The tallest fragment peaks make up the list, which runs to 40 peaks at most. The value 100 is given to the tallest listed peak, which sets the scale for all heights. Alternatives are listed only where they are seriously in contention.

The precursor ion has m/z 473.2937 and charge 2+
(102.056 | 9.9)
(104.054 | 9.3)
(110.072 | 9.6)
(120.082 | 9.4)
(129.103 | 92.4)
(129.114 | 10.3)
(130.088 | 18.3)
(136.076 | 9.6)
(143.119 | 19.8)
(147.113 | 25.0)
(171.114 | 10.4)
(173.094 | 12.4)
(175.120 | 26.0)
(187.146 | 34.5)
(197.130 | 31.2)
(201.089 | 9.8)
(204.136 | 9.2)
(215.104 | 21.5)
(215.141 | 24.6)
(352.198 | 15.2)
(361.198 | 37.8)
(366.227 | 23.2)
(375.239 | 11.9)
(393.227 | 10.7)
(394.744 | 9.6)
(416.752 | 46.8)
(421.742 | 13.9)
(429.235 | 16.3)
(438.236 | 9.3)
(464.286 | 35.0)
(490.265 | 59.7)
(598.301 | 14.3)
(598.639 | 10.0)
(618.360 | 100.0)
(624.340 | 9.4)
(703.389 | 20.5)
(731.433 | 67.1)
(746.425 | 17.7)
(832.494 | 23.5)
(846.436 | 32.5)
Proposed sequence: LTIKDVTR (confidence 99%)
Mods: none
Precursor error: +7.8 ppm
Bonds covered: 6 of 7
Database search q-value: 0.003
Measured neutral mass: 944.573 Da
Peak annotations:
129.114,imm(R)
175.120,y1
187.146,a2
197.130,b2-H2O
215.104,int. DV
215.141,b2
366.227,y6^2
375.239,y3
416.752,y7^2
464.286,parent-H2O^2
490.265,y4
618.360,y5
832.494,y7

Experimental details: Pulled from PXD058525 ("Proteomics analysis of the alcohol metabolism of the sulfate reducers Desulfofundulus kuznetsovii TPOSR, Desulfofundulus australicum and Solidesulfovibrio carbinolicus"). Recorded for this sample: material: cells; genotype: wild type; treatment: electron donor: methanol; dose: 20 mM; medium: sulfate basal medium with cobalt and vitamin B12; time: mid-exponential phase. The proteins were cleaved with trypsin. The instrument was Orbitrap Exploris 480, and the fragmentation method was HCD.